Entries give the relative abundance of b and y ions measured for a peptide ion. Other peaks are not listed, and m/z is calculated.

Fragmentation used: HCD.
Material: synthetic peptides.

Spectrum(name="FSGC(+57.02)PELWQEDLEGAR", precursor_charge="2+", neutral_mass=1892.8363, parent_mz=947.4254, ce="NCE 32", peak_mz=[175.119, 235.108, 246.156, 292.129, 303.178, 432.220, 452.160, 545.304, 660.331, 678.255, 721.849, 789.374, 791.339, 801.865, 917.432, 977.419, 1103.512, 1216.596, 1345.638, 1442.691, 1659.743], I=[6.00, 16.00, 1.00, 5.00, 18.99, 7.00, 11.00, 22.00, 12.00, 4.00, 21.00, 20.00, 2.00, 2.00, 40.99, 1.00, 73.00, 32.01, 10.00, 100.00, 4.00], ann=["y1", "b2", "y2", "b3", "y3", "y4", "b4", "y5", "y6", "b6", "y12^2", "y7", "b7", "y13^2", "y8", "b8", "y9", "y10", "y11", "y12", "y14"])

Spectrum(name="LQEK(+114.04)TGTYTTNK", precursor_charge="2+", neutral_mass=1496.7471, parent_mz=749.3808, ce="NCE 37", peak_mz=[147.113, 242.150, 261.156, 362.203, 371.193, 443.219, 463.251, 564.288, 626.314, 692.839, 727.362, 784.384, 872.447, 885.431, 1127.569, 1256.612], I=[27.00, 87.01, 70.02, 56.98, 18.01, 2.00, 66.02, 7.00, 39.99, 2.00, 18.99, 74.02, 3.00, 100.00, 20.00, 24.00], ann=["y1", "b2", "y2", "y3", "b3", "y8^2", "y4", "y9^2", "y5", "y11^2", "y6", "y7", "b7", "y8", "y9", "y10"])

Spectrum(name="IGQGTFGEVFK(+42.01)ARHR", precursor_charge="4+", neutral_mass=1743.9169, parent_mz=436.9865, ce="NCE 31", peak_mz=[171.113, 175.119, 270.162, 286.168, 299.171, 312.178, 355.214, 356.193, 428.749, 457.241, 478.283, 542.804, 571.315, 644.849, 723.884], I=[4.00, 21.00, 1.00, 2.00, 2.00, 8.00, 11.00, 2.00, 60.99, 5.00, 66.99, 26.00, 100.00, 17.00, 10.00], ann=["b2", "y1", "y4^2", "y6^3", "b3", "y2", "y5^2", "b4", "y6^2", "b5", "y7^2", "y8^2", "y9^2", "y10^2", "y12^2"])

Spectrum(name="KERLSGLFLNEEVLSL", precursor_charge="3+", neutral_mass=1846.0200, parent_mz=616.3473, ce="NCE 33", peak_mz=[132.102, 219.134, 258.145, 332.218, 392.737, 414.246, 466.272, 522.814, 527.330, 579.835, 614.362, 644.356, 671.383, 708.878, 758.412, 784.468, 814.954, 858.470, 931.536, 1044.620, 1158.663, 1416.748], I=[43.99, 100.00, 2.00, 7.00, 3.00, 1.00, 11.00, 13.00, 2.00, 20.00, 3.00, 46.00, 4.00, 96.00, 43.99, 9.00, 7.00, 2.00, 8.00, 9.00, 3.00, 2.00], ann=["y1", "y2", "b2", "y3", "b7^2", "b3", "b8^2", "b9^2", "b4", "b10^2", "b5", "b11^2", "b6", "b12^2", "b13^2", "b7", "b14^2", "b15^2", "b8", "b9", "b10", "b12"])

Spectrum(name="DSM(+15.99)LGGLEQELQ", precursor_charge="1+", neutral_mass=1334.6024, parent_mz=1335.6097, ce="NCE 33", peak_mz=[147.076, 203.066, 260.160, 350.102, 389.203, 463.186, 517.262, 520.207, 577.229, 646.304, 690.313, 759.388, 816.410, 819.355, 873.431, 947.414, 986.515, 1076.456, 1189.541], I=[46.00, 3.00, 41.99, 100.00, 9.00, 25.00, 23.00, 27.00, 70.02, 8.00, 62.01, 2.00, 2.00, 33.01, 5.00, 10.00, 4.00, 18.99, 2.00], ann=["y1", "b2", "y2", "b3", "y3", "b4", "y4", "b5", "b6", "y5", "b7", "y6", "y7", "b8", "y8", "b9", "y9", "b10", "b11"])

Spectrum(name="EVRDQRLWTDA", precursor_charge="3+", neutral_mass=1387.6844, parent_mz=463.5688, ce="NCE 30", peak_mz=[193.113, 205.082, 229.118, 392.707, 449.249, 500.246, 542.288, 592.812, 630.328, 650.326, 784.406], I=[1.00, 20.00, 2.00, 13.00, 9.00, 21.00, 18.99, 24.00, 4.00, 100.00, 2.00], ann=["b3^2", "y2", "b2", "b6^2", "b7^2", "b4", "b8^2", "b9^2", "y10^2", "b10^2", "b6"])

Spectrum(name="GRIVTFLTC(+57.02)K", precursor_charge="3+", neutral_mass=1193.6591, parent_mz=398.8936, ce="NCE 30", peak_mz=[147.113, 214.130, 261.141, 264.169, 307.143, 327.214, 408.191, 426.282, 521.275, 527.330, 668.344, 674.398, 769.391], I=[32.01, 32.01, 2.00, 11.00, 62.99, 28.00, 100.00, 47.00, 71.00, 56.01, 25.00, 37.99, 4.00], ann=["y1", "b2", "y4^2", "b5^2", "y2", "b3", "y3", "b4", "y4", "b5", "y5", "b6", "y6"])

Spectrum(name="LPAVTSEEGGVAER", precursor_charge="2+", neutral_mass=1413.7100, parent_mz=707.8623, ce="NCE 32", peak_mz=[175.119, 211.144, 282.181, 375.199, 381.250, 482.297, 531.289, 567.275, 588.310, 651.320, 698.372, 717.353, 846.395, 933.427, 941.457, 1034.475, 1133.543, 1204.580, 1301.633], I=[11.00, 24.00, 37.99, 4.00, 12.00, 3.00, 4.00, 1.00, 18.99, 32.01, 4.00, 20.00, 18.01, 47.00, 1.00, 100.00, 32.01, 37.01, 6.00], ann=["y1", "b2", "b3", "y3", "b4", "b5", "y5", "y11^2", "y6", "y13^2", "b7", "y7", "y8", "y9", "b10", "y10", "y11", "y12", "y13"])

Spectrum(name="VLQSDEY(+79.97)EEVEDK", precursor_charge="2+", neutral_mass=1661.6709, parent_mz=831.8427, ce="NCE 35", peak_mz=[147.113, 213.160, 262.140, 341.218, 391.182, 490.251, 619.293, 748.336, 991.366, 1120.408, 1235.435, 1322.467], I=[45.00, 58.98, 100.00, 25.00, 77.00, 77.98, 48.00, 48.00, 49.00, 28.00, 34.01, 96.00], ann=["y1", "b2", "y2", "b3", "y3", "y4", "y5", "y6", "y7", "y8", "y9", "y10"])

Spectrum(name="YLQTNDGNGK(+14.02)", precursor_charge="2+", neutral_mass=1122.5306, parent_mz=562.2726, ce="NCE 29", peak_mz=[218.150, 277.155, 389.214, 405.213, 424.199, 504.241, 618.284, 719.332, 847.390, 960.474], I=[8.00, 29.00, 32.01, 9.00, 9.00, 15.00, 30.00, 100.00, 81.01, 5.00], ann=["y2", "b2", "y4", "b3", "y8^2", "y5", "y6", "y7", "y8", "y9"])

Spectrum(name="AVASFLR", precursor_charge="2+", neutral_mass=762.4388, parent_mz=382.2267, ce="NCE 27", peak_mz=[171.113, 175.119, 242.150, 288.203, 435.271, 522.303, 593.341, 692.409], I=[25.00, 7.00, 2.00, 3.00, 5.00, 20.00, 100.00, 3.00], ann=["b2", "y1", "b3", "y2", "y3", "y4", "y5", "y6"])

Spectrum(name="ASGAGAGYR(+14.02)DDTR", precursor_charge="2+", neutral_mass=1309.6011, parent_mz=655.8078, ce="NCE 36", peak_mz=[159.076, 175.119, 216.098, 276.167, 287.135, 344.156, 391.194, 506.221, 620.289, 920.422, 1035.449, 1136.497], I=[2.00, 7.00, 4.00, 100.00, 2.00, 3.00, 5.00, 2.00, 2.00, 6.00, 60.01, 1.00], ann=["b2", "y1", "b3", "y2", "b4", "b5", "y3", "y4", "y12^2", "b10", "b11", "b12"])

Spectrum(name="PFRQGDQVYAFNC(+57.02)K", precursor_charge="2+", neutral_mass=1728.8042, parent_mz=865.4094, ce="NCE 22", peak_mz=[421.186, 639.292, 701.337, 1029.482, 1091.527, 1309.632], I=[33.33, 33.33, 100.00, 66.65, 33.33, 33.33], ann=["y3", "y5", "b6", "y8", "b9", "b11"])

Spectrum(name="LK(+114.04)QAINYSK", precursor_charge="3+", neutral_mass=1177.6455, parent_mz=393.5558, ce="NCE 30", peak_mz=[147.113, 178.618, 199.108, 234.145, 242.648, 256.129, 278.166, 356.229, 397.208, 484.288, 511.251, 533.288, 555.325, 624.335, 668.409, 695.372, 823.431], I=[21.00, 1.00, 3.00, 68.02, 5.00, 1.00, 3.00, 18.01, 39.99, 28.00, 100.00, 2.00, 52.00, 22.00, 3.00, 17.00, 6.00], ann=["y1", "b2^2", "y3^2", "y2", "b3^2", "y4^2", "b4^2", "b2", "y3", "b3", "y4", "y8^2", "b4", "y5", "b5", "y6", "y7"])